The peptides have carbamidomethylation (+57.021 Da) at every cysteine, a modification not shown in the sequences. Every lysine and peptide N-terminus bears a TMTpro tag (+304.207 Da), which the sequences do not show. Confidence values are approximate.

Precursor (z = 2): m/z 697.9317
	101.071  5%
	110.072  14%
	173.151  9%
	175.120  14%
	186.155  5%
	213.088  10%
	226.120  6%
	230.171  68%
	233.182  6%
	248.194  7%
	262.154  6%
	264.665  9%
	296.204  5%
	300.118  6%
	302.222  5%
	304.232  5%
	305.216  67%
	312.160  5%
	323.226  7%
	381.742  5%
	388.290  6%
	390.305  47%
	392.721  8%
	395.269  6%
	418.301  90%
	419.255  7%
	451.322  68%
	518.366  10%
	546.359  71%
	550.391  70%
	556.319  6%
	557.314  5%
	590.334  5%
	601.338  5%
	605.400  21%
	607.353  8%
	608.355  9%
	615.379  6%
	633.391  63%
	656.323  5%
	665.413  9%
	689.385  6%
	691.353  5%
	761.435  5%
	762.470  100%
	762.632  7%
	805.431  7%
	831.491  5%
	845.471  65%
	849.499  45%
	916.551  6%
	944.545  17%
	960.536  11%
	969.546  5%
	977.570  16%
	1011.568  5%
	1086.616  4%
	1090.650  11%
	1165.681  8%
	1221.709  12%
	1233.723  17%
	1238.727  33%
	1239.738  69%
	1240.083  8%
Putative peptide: LQSPDVK (99%)
Theoretical neutral mass: 1393.8426 Da | Cleavages seen: 6 of 6 | Protein match: Metabotropic glutamate receptor 5 (Grm5, Q3UVX5) | Location: 328-334 | Measured neutral mass: 1393.849 Da | Stretches of unproven order: none
Ions assigned:
451.32	y1
550.39	y2
665.41	y3
762.47	y4
381.74	y4^2
849.50	y5
977.57	y6
418.30	b1
546.36	b2
633.39	b3
845.47	b5
944.55	b6
831.49	y5-18
960.54	y6-17
615.38	b3-18
390.31	a1
518.37	a2
605.40	a3
916.55	a6
213.09	int PD
300.12	int SPD
101.07	imm Q
305.22	cleaved tag

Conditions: The specimen is from Mus musculus. Conditions of this sample: material: medial prefrontal cortex. For digestion, trypsin was used. For these measurements the instrument was Orbitrap Fusion Lumos.